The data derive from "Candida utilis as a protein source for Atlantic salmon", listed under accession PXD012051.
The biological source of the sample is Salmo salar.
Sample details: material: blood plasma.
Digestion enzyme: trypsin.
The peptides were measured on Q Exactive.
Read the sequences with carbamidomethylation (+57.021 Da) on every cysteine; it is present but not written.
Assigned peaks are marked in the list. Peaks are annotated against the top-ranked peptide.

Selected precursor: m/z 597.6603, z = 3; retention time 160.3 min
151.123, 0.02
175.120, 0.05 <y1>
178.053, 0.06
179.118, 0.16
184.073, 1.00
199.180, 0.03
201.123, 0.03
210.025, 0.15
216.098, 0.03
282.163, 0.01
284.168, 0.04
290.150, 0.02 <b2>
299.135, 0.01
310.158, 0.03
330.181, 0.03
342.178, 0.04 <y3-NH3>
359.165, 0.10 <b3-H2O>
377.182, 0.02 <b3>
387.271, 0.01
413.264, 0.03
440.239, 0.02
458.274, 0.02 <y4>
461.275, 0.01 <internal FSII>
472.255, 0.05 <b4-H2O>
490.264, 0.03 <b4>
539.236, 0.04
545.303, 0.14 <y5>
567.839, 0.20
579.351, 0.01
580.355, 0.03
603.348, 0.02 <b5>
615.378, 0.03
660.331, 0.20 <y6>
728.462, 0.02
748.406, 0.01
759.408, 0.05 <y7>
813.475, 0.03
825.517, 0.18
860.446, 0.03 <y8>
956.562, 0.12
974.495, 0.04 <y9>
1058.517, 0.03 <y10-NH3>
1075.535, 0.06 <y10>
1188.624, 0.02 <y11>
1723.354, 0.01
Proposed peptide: (+43.01)-VFSIIITNTVDSVPSR
Chance of being right: 0.85
Modifications: carbamylation on the N-terminus; Formula: C79H131N21O26; Monoisotopic mass: 1789.9574 Da; Error: +0.9 ppm; Explained intensity: 28%; Bond coverage: 12 of 15; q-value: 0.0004; Residues whose order the peaks leave open: V1-F2, V13-S15